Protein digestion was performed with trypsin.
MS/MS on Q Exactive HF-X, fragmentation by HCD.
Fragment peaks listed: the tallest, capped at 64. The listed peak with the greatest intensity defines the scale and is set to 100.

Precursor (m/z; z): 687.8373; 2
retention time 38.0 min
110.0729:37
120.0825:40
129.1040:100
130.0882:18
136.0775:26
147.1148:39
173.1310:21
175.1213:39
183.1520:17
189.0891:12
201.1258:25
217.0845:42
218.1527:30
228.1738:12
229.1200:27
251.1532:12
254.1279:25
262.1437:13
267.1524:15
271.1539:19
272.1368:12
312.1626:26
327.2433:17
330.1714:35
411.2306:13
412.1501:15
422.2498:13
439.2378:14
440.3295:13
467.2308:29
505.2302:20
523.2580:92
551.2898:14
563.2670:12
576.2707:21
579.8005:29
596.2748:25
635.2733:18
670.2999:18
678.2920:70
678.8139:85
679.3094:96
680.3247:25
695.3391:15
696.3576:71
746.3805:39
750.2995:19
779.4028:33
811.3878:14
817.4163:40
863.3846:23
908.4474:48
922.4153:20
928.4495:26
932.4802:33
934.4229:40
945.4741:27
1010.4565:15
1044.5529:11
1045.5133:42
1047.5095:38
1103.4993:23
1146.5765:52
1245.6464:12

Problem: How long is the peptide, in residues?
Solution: 12 residues long.

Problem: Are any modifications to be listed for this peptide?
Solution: None to report.

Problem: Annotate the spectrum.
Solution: 110.0729: imm H, 120.0825: imm F, 129.1040: y1-H2O, 130.0882: y1-NH3, 147.1148: y1, 189.0891: a2, 201.1258: y2-NH3, 217.0845: b2, 218.1527: y2, 229.1200: int(EV), 251.1532: int(IH), 312.1626: b3-H2O, 330.1714: b3, 422.2498: y4, 439.2378: a4, 467.2308: b4, 523.2580: y9^2, 551.2898: y5, 579.8005: y10^2, 596.2748: b5, 695.3391: b6, 779.4028: y7, 908.4474: y8, 1010.4565: b9, 1045.5133: y9

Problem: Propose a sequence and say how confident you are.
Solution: SEIHEVEEGFAK
Confidence: 0.99
Runners-up: none
Another precursor seems to contribute: KVVLAIDSDEER (2+, m/z 687.38): 175.1213: y1, 228.1738: b2, 327.2433: b3, 440.3295: b4, 635.2733: y5, 750.2995: y6, 863.3846: y7, 934.4229: y8, 1047.5095: y9, 1146.5765: y10, 1245.6464: y11